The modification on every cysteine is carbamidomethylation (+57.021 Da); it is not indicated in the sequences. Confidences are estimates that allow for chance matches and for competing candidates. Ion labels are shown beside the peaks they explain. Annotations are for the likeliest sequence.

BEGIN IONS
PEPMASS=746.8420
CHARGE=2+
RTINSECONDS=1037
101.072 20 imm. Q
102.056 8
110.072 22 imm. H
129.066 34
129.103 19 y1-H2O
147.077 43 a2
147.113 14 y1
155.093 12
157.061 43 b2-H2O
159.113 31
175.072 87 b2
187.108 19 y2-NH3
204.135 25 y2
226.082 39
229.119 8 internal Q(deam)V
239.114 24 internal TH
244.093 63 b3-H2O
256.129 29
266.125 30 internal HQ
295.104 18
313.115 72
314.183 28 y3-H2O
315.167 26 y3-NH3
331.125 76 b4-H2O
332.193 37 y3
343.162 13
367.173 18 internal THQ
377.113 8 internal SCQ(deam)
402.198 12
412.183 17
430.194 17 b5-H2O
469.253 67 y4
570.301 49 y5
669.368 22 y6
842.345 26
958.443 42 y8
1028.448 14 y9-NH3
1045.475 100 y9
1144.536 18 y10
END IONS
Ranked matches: {"SSSSVSCQ(deam)VTHQGK": 0.99}
Theoretical neutral mass: 1491.6624 Da
Mass error: +4.7 ppm
Intensity explained: 75%
Cleavages seen: 10 of 13
Source protein: Immmunoglobulin lambda light chain variable region (IGL, A0A0A1E6M0)
Protein's organism: Equus caballus
Observed mass: 1491.669 Da
Residues the ladder does not order: C7-Q8

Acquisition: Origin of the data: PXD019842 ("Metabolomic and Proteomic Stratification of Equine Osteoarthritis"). The sample comes from Equus caballus. The sample: material: synovial fluid; extract: native (no depletion). Enzyme used for proteolysis: trypsin. Run on Q Exactive.